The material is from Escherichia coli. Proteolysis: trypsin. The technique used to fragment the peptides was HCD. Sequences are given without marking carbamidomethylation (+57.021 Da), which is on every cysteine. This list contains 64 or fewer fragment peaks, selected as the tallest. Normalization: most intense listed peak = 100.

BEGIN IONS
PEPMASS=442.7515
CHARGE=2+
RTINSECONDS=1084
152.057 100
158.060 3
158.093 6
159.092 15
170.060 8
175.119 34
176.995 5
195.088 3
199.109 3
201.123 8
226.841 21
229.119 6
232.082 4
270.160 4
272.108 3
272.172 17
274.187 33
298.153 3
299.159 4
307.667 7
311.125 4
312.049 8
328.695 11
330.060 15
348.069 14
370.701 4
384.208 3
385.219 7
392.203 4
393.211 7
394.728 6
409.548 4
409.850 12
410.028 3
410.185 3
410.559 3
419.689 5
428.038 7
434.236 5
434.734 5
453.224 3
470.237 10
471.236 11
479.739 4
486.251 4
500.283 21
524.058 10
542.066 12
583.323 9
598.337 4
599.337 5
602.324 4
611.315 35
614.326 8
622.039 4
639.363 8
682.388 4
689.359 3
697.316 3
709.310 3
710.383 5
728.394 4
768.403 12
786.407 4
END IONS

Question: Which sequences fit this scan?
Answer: VERPEVR
Chance of being right: 98%

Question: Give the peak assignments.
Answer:
611.315,b5
175.119,y1
274.187,y2
500.283,y4
768.403,y6-NH3
328.695,y5++
583.323,a5
201.123,a2
639.363,y5-NH3
385.219,b3
158.093,y1-NH3
229.119,b2
710.383,b6
434.734,p-NH3++ iso1
434.236,p-NH3++
682.388,a6
384.208,y6-H2O++

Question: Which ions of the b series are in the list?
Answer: b2, b3, b5 and b6.

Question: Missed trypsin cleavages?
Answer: Zero.

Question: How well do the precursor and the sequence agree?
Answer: Error in ppm: +1.0 (calculated m/z 442.7511).

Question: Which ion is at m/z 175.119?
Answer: Peak m/z 175.119 -> y1: the last residue (R), charge 1+.